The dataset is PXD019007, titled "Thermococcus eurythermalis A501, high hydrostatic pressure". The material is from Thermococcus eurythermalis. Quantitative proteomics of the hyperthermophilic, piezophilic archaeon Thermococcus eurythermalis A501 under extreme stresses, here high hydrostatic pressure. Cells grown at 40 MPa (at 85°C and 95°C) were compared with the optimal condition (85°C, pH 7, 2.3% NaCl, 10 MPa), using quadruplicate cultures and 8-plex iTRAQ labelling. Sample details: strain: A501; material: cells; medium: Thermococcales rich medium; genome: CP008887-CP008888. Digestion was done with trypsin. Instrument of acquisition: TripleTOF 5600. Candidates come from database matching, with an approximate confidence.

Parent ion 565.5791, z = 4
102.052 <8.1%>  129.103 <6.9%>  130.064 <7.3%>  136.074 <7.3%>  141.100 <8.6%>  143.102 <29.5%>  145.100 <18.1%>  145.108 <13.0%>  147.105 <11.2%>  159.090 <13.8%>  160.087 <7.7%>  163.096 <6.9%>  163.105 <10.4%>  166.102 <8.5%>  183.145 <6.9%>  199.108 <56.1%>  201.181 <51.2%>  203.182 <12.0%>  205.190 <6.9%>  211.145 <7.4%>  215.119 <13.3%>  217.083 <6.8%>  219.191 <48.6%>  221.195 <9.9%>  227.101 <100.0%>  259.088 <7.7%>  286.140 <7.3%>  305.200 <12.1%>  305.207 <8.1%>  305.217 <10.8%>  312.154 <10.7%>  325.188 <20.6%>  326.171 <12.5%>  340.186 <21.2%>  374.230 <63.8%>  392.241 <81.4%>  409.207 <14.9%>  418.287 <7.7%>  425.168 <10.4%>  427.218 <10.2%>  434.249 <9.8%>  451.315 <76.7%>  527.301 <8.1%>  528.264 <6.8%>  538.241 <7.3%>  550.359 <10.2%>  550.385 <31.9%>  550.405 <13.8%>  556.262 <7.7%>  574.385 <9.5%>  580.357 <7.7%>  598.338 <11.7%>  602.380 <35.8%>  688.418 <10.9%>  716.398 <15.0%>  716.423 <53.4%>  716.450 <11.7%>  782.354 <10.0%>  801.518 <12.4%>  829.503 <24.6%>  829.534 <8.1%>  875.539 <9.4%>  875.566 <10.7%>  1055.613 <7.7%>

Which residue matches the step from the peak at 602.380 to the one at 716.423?
The gap is 114.043, which matches asparagine (N), residue mass 114.043.

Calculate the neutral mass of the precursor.
Using (m/z − 1.00728) × 4, the mass is 2258.287 Da.

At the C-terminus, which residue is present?
Lysine, K.

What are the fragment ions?
325.188 PLN internal
326.171 PEV internal
340.186 LPE internal
392.241 b1+
427.218 PELS internal
451.315 y1+
550.385 y2+
556.262 PELSE internal
574.385 a3+
602.380 b3+
716.423 b4+
829.503 b5+
875.539 y5+
1055.613 b7+

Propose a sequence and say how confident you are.
- [iTRAQ8plex]-SPLNLPELSEPEVVK[iTRAQ8plex], almost certain

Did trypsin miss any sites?
Missed cleavages: none.